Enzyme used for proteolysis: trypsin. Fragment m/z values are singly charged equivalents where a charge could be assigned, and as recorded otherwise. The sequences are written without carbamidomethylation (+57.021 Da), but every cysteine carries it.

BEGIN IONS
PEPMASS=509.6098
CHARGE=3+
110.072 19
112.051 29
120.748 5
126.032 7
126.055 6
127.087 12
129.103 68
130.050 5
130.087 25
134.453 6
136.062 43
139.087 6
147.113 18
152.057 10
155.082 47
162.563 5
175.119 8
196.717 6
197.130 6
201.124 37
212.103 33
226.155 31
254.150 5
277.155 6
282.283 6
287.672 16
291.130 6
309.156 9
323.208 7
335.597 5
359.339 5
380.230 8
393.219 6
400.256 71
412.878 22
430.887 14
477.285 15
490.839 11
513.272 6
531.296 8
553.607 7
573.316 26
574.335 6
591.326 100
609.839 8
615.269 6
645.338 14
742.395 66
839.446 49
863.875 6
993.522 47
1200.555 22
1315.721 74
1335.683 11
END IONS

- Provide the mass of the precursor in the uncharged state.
  That works out to 1525.808 Da: (m/z − 1.00728) × 3.

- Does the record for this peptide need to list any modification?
  Modifications to report: none.

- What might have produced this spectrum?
  GGPPPKGPPPNMPGVK (confidence 99%)

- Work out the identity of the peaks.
  y1 +K = 147.11, y4 +PGV = 400.26, y5 +M = 531.30, y6 +N = 645.34, y7 +P = 742.40, y8 +P = 839.45, y10 +GP = 993.52, y12²⁺ +PK = 609.84, y13 +P = 1315.72, b3 +GGP = 212.10, b4 +P = 309.16, b7 +PKG = 591.33, b9²⁺ +PP = 393.22, y1-H2O = 129.10, y1-NH3 = 130.09, b7-H2O = 573.32, internal GP-CO = 127.09, internal GP = 155.08, internal PK = 226.16, internal PGV = 254.15, internal PPK = 323.21, internal PPKG = 380.23, internal PPPKG = 477.29, internal PPPKGP = 574.34

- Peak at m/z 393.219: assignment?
  m/z 393.219 is labelled b9²⁺, which refers to the first 9 residues (GGPPPKGPP), charge 2+.